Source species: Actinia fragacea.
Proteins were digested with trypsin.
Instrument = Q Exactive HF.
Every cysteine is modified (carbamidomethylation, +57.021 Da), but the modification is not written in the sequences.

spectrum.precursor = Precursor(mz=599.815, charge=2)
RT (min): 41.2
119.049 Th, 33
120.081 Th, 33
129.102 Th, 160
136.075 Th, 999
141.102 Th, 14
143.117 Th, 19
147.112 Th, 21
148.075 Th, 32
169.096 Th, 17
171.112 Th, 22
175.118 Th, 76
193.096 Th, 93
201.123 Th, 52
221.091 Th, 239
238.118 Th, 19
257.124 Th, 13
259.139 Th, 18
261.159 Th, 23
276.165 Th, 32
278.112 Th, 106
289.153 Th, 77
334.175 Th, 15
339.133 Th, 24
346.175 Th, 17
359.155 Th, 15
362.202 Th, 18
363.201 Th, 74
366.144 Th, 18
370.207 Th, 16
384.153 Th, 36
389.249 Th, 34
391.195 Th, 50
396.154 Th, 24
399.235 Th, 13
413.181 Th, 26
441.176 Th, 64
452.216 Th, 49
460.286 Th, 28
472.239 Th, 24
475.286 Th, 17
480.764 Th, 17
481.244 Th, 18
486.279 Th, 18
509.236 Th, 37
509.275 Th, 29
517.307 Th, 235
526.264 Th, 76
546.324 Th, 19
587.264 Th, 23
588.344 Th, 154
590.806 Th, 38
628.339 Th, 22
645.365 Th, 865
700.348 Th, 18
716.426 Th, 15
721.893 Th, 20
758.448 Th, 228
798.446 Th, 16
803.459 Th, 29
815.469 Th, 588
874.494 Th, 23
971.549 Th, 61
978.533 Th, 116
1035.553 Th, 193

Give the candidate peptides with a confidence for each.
{"YGYGLGAGALTR": "99%"}

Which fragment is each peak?
175.118 (y1) | 276.165 (y2) | 389.249 (y3) | 460.286 (y4) | 517.307 (y5) | 588.344 (y6) | 645.365 (y7) | 758.448 (y8) | 815.469 (y9) | 978.533 (y10) | 1035.553 (y11) | 221.091 (b2) | 384.153 (b3) | 441.176 (b4) | 259.139 (y2-NH3) | 628.339 (y7-NH3) | 798.446 (y9-NH3) | 399.235 (y9-H2O++) | 480.764 (y10-H2O++) | 509.275 (y11-H2O++) | 366.144 (b3-H2O) | 193.096 (a2) | 413.181 (a4) | 590.806 (prec-H2O++) | 143.117 (internal GL-CO) | 171.112 (internal GL) | 257.124 (internal GAGA) | 278.112 (internal GYG) | 334.175 (internal YGL) | 391.195 (internal GYGL) | 136.075 (imm. Y)